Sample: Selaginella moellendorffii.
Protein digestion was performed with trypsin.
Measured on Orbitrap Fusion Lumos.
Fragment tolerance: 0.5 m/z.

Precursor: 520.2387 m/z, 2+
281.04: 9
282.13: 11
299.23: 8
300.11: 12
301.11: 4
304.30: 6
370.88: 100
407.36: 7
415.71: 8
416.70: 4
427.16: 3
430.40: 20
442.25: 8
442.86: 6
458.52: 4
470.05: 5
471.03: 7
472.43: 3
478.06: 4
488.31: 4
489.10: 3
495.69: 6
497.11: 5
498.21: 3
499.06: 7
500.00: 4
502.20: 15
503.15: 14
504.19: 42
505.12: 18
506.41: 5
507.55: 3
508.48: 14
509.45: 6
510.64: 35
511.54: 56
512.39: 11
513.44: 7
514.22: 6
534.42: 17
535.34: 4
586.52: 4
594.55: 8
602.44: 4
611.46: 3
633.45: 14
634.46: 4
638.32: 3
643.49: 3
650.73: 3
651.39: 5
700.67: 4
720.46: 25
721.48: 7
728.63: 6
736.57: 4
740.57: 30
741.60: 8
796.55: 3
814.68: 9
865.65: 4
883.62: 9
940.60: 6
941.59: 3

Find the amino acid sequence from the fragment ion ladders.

Neutral precursor mass: 1038.463 Da, from m/z 520.2387 at charge 2+.

Stepping through the y ions from the C-terminus, beginning from water plus a proton (19.018):
y2 304.30: +285.28 = a mass that would fit E + R, or V + W
y4 534.42: +230.12 = a mass that would fit D + D, or E + T, or M + V
y5 633.45: +99.03 = V
y6 720.46: +87.01 = S
y7 883.62: +163.16 = Y
y8 940.60: +56.98 = G
From the final y ion to the full peptide (MH+): 98.87 = V

For the b series, read from the N-terminus and start from a proton (1.007):
b ion 407.36: +406.35 = an unassigned stretch
b ion 506.41: +99.05 = V
b ion 736.57: +230.16 = a mass that would fit D + D, or E + T, or M + V
How far from the last b ion to MH+ minus water? 284.89 = a mass that would fit E + R, or V + W

That gives VGYSV<230.16><285.28>; these steps do not settle the rest.

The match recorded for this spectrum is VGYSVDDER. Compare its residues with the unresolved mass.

230.16: DD, 230.054 by calculation
285.28: ER, 285.144 by calculation
The whole peptide comes to 1038.462 Da, against 1038.463 measured.

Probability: 0.99
Ion assignments: 304.30 = y2 +ER | 534.42 = y4 +DD | 633.45 = y5 +V | 720.46 = y6 +S | 883.62 = y7 +Y | 940.60 = y8 +G | 407.36 = b4 | 506.41 = b5 +V | 736.57 = b7 +DD | 488.31 = b5-H2O | 511.54 = parent-H2O^2 | 535.34 = y4 iso1 | 634.46 = y5 iso1 | 721.48 = y6 iso1 | 941.59 = y8 iso1